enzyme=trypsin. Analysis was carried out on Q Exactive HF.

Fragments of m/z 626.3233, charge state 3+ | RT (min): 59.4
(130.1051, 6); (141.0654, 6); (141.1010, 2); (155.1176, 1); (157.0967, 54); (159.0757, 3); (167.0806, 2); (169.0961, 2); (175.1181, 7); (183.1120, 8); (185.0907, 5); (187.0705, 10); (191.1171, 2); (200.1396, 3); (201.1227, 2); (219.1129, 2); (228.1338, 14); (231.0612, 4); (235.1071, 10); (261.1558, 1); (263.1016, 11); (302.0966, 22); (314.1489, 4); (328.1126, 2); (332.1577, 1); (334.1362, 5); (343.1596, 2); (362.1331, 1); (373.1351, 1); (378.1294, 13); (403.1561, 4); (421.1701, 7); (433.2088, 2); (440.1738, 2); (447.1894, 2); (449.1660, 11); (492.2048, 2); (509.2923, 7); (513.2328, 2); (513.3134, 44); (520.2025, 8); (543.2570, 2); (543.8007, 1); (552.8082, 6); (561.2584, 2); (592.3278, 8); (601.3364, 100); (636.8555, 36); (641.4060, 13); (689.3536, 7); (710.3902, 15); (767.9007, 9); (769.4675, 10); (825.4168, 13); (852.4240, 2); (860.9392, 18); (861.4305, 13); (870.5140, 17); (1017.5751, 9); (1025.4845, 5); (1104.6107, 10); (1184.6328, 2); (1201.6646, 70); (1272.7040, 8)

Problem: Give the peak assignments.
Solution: 175.1181 (y(1)); 513.3134 (y(4)); 641.4060 (y(5)); 769.4675 (y(6)); 870.5140 (y(7)); 1017.5751 (y(8)); 509.2923 (y(8)²⁺); 1104.6107 (y(9)); 552.8082 (y(9)²⁺); 1201.6646 (y(10)); 601.3364 (y(10)²⁺); 1272.7040 (y(11)); 636.8555 (y(11)²⁺); 710.3902 (y(12)²⁺); 767.9007 (y(13)²⁺); 825.4168 (y(14)²⁺); 860.9392 (y(15)²⁺); 157.0967 (b(2)); 228.1338 (b(3)); 343.1596 (b(4)); 543.8007 (y(9)-H2O²⁺); 1184.6328 (y(10)-NH3); 592.3278 (y(10)-H2O²⁺); 852.4240 (y(15)-NH3²⁺); 440.1738 (b(5)-H2O); 200.1396 (a(3)); 141.1010 (int(AP-CO)); 159.0757 (int(AD-CO)); 167.0806 (int(PS-H2O)); 169.0961 (int(AP)); 185.0907 (int(PS)); 187.0705 (int(AD)); 191.1171 (int(FA-CO)); 219.1129 (int(FA)); 231.0612 (int(DD)); 235.1071 (int(SF)); 263.1016 (int(DF)); 302.0966 (int(ADD)); 314.1489 (int(PSF-H2O)); 332.1577 (int(PSF)); 334.1362 (int(DFA)); 378.1294 (int(DDF)); 433.2088 (int(PSFT)); 449.1660 (int(ADDF))

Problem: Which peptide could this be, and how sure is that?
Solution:
#1 GVADDFAPSFTQKPQLR: 0.99

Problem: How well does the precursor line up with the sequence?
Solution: Calc. m/z 626.3232, error +0.1 ppm.

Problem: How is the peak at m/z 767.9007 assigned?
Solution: Assignment for m/z 767.9007: y(13)²⁺, i.e. the last 13 residues (DFAPSFTQKPQLR), charge 2+.

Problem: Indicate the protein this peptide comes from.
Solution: non-specific serine/threonine protein kinase (A0A7M7T6N7), residues 2 to 18 (shared; other genes: 9).

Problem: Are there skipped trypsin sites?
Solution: No.